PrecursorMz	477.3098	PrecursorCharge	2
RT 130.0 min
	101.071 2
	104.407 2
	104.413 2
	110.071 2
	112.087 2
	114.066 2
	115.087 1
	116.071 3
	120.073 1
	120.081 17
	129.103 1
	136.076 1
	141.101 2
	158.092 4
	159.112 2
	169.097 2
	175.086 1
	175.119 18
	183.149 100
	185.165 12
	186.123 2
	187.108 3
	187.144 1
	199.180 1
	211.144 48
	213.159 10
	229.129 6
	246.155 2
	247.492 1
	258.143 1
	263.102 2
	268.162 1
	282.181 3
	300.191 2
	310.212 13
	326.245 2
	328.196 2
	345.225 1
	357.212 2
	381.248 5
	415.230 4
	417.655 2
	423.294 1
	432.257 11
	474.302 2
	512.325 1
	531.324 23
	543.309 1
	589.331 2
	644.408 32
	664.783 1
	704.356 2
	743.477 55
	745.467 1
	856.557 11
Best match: PIVIVSVAR (0.99)
Formula: C44H80N12O11 | Mass error: -2.0 ppm | Cleavages seen: 8 of 8 | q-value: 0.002 | Protein: Acetyl-CoA C-acyltransferase (L490_4778, A0ABR4RIR6) | Protein positions: 4-12 | Protein's organism: Bordetella bronchiseptica | Termini: one end was not made by the enzyme
Fragment matches: 175.119 (y1); 246.155 (y2); 345.225 (y3); 432.257 (y4); 531.324 (y5); 644.408 (y6); 743.477 (y7); 856.557 (y8); 211.144 (b2); 310.212 (b3); 423.294 (b4); 158.092 (y1-NH3); 229.129 (y2-NH3); 328.196 (y3-NH3); 415.230 (y4-NH3); 183.149 (a2); 159.112 (VS-CO internal); 169.097 (VS-H2O internal); 185.165 (IV-CO internal); 187.108 (VS internal); 213.159 (IV internal); 258.143 (SVA internal); 282.181 (IVS-H2O internal); 300.191 (IVS internal); 326.245 (IVI internal); 357.212 (VSVA internal); 112.087 (immonium R-NH3)

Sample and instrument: Species of origin: Bordetella bronchiseptica. Sample conditions: material: cells; medium: Stainer-Scholte medium. The protease here was trypsin. Instrument: Q Exactive.